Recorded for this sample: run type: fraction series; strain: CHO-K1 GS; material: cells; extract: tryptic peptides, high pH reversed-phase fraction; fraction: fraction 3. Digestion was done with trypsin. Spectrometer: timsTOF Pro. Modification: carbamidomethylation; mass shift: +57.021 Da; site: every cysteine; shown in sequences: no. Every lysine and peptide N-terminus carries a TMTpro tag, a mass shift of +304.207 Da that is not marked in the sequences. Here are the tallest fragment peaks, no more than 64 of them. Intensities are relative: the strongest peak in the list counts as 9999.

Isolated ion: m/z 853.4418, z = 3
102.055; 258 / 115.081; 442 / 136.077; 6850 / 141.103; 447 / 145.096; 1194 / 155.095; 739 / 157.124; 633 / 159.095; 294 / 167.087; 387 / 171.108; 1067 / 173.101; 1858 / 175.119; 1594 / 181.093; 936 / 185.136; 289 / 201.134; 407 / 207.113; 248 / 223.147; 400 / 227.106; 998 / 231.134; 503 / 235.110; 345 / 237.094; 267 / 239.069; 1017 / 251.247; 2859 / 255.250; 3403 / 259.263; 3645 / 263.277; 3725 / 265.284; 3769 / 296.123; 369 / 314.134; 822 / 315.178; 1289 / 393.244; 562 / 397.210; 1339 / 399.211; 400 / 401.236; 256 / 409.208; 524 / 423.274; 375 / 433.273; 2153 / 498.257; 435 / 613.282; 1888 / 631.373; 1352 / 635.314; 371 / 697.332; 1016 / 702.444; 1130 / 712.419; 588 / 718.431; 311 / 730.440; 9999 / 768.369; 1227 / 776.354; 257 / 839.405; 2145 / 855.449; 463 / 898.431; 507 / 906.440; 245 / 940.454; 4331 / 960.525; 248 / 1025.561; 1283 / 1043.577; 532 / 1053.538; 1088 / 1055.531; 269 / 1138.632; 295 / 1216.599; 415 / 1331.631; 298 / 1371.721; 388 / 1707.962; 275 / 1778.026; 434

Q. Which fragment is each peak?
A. [(175.119, "y1 +R"), (697.332, "y5"), (768.369, "y6 +A"), (839.405, "y7 +A"), (940.454, "y8 +T"), (1053.538, "y9 +I"), (1216.599, "y10 +Y"), (1331.631, "y11 +D"), (433.273, "b1 +Q"), (631.373, "b3 +PT"), (730.440, "b4 +V"), (1043.577, "b7 +PES"), (1025.561, "b7-18"), (1138.632, "b8-18"), (702.444, "a4"), (296.123, "PES-18 internal"), (314.134, "PES internal"), (498.257, "PESLA internal"), (613.282, "PESLAD internal"), (102.055, "immonium E"), (136.077, "immonium Y")]

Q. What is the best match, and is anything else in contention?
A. QPTVPESLADYITAAYVEMR
Match probability: 99%

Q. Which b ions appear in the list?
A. b1, b3, b4 and b7.

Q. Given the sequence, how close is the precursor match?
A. Computed m/z 853.4426, giving -0.9 ppm error.

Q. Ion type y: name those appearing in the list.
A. y1, y5, y6, y7, y8, y9, y10 and y11.